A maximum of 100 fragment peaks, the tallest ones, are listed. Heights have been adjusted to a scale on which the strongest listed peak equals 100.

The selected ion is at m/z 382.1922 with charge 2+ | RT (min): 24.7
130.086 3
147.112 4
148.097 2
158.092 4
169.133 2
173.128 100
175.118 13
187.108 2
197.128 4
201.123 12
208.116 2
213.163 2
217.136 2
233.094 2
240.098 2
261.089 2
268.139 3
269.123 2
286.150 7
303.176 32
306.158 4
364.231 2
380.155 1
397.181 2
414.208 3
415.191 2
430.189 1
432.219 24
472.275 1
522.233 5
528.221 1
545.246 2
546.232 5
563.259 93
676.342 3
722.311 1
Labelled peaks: 175.12 = y1+, 303.18 = y3+, 432.22 = y4+, 563.26 = y5+, 676.34 = y6+, 201.12 = b2+, 158.09 = y1-NH3+, 286.15 = y3-NH3+, 414.21 = y4-H2O+, 415.19 = y4-NH3+, 545.25 = y5-H2O+, 546.23 = y5-NH3+, 173.13 = a2+, 233.09 = ME-CO internal, 261.09 = ME internal
Assignment: SLMEAGR
ID confidence: low
Alternative assignments: SLMAEGR (very low)

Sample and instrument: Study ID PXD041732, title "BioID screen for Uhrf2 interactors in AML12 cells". organism=Mus musculus. Experimental condition: strain: AML12; material: hepatocyte cell line cells; genotype: doxycycline-inducible Uhrf2-BioID; treatment: doxycycline + MG-132; dose: doxycycline 10 ug/ml, MG-132 5 uM; medium: DMEM, 10% FBS, 1% penicillin/streptomycin, 50 uM biotin; extract: streptavidin pull-down of biotinylated proteins. The peptides result from digestion with trypsin. Instrument for these spectra: Q Exactive HF.